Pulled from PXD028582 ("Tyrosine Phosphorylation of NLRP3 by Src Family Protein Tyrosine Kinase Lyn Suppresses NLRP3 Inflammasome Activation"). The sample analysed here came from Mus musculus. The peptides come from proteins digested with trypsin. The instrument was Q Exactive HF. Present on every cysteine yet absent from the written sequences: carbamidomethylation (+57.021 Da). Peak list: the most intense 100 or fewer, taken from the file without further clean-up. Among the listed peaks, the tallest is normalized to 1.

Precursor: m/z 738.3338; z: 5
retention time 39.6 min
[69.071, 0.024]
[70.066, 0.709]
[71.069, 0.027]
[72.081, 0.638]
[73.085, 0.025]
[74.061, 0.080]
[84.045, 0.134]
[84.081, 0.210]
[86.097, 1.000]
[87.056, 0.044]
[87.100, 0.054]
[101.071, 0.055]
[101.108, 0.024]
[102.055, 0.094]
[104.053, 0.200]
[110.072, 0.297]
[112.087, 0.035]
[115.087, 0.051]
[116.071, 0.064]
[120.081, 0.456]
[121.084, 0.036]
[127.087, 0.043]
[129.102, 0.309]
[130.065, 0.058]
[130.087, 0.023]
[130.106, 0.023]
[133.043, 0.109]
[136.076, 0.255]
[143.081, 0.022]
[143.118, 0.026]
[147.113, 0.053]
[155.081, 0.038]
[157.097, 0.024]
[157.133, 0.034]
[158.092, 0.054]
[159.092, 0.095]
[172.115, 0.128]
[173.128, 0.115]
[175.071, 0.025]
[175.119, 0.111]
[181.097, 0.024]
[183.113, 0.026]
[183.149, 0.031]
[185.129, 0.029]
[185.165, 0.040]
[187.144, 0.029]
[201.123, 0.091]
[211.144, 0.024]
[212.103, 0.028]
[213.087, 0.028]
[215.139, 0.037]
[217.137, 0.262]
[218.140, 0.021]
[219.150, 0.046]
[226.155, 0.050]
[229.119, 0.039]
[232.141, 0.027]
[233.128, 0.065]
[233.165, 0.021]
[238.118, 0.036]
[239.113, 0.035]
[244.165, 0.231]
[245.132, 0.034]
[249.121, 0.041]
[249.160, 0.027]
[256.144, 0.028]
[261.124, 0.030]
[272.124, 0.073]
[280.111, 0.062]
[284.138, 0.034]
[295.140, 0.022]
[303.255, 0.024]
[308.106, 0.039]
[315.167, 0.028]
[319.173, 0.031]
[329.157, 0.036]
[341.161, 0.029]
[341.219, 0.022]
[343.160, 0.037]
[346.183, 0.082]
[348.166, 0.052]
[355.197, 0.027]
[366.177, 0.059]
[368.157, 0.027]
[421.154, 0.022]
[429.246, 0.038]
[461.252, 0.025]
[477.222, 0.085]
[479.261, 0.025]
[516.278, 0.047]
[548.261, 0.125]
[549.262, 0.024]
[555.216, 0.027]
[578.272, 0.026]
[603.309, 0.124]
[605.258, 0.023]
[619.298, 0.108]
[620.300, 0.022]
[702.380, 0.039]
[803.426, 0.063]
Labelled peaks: 70.066 = immonium P, 71.069 = immonium P 13C, 72.081 = immonium V, 73.085 = immonium V 13C, 74.061 = immonium T, 84.045 = immonium E-H2O, 86.097 = immonium L/I, 87.056 = immonium N, 87.100 = immonium L/I 13C, 102.055 = immonium E, 104.053 = immonium M, 110.072 = immonium H, 112.087 = immonium R-NH3, 115.087 = AA-CO internal, 120.081 = immonium F, 121.084 = immonium F 13C, 133.043 = immonium C(cam), 136.076 = immonium Y, 143.081 = AA internal, 157.133 = AL-CO internal, 158.092 = y1-NH3, 175.119 = y1, 185.129 = AL internal, 187.144 = IT-CO internal, 201.123 = VE-CO internal, 213.087 = DP internal, 215.139 = IT internal, 217.137 = a2, 218.140 = a2 13C, 229.119 = VE internal, 232.141 = y2, 233.128 = PY-CO internal, 239.113 = y4²⁺, 245.132 = b2, 261.124 = PY internal, 280.111 = CF-CO internal, 308.106 = CF internal, 329.157 = y3-NH3, 346.183 = b3, 348.166 = b6-H2O²⁺, 368.157 = TEH internal, 421.154 = PYC internal, 477.222 = y4, 548.261 = y5, 549.262 = y5 13C, 619.298 = y6, 620.300 = y6 13C, 803.426 = y8
Proposed sequence: MITEHTSNDPYCFVEFYEHRDAAAALAAMNGR
How sure: 0.90
Theoretical neutral mass: 3686.6341 Da
Precursor error: -0.4 ppm
Share of listed intensity explained: 68%
From protein: Nucleolysin TIAR (Tial1, Q921W2)
Protein positions: 40-71
Measured neutral mass: 3686.633 Da
Order not fixed by the main ion series: M1-I2, E4-A24, A25-L26, M29-N30